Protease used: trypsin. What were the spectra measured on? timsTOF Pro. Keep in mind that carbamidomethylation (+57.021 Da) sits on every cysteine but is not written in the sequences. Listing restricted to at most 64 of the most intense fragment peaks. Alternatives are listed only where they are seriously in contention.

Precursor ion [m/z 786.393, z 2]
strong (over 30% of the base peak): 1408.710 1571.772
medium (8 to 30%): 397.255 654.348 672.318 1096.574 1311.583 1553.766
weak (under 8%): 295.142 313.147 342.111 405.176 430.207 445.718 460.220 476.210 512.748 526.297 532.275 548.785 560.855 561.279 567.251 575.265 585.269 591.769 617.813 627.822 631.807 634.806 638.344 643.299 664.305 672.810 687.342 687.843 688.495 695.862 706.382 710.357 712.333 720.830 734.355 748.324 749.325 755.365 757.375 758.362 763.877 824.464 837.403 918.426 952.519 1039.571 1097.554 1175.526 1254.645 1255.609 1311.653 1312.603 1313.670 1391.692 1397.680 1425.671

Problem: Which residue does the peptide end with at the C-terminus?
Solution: It is lysine (K).

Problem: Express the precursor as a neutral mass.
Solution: First m/z − 1.00728, then × 2: 1570.771 Da.

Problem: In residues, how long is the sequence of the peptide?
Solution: 15 residues.

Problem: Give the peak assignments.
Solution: 397.255 y3 +HIK; 526.297 y4 +E; 654.348 y5 +Q; 824.464 y7 +AV; 952.519 y8 +Q; 1096.574 y10 +GS; 548.785 y10²⁺; 1254.645 y12 +SA; 627.822 y12²⁺; 1311.653 y13 +G; 1408.710 y14 +P; 405.176 b4; 476.210 b5 +A; 748.324 b8 +GSQ; 918.426 b10 +AV; 1175.526 b12 +QE; 1312.603 b13 +H; 1425.671 b14 +I; 1391.692 y14-NH3; 695.862 y14-H2O²⁺; 1397.680 a14; 1571.772 precursor; 313.147 internal-PGSA

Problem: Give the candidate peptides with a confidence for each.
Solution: YPGSAGSQAVQEHIK
P(correct): 99%

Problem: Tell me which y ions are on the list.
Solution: y3, y4, y5, y7, y8, y10, y12, y13 and y14.

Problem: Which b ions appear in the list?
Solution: b4, b5, b8, b10, b12, b13 and b14.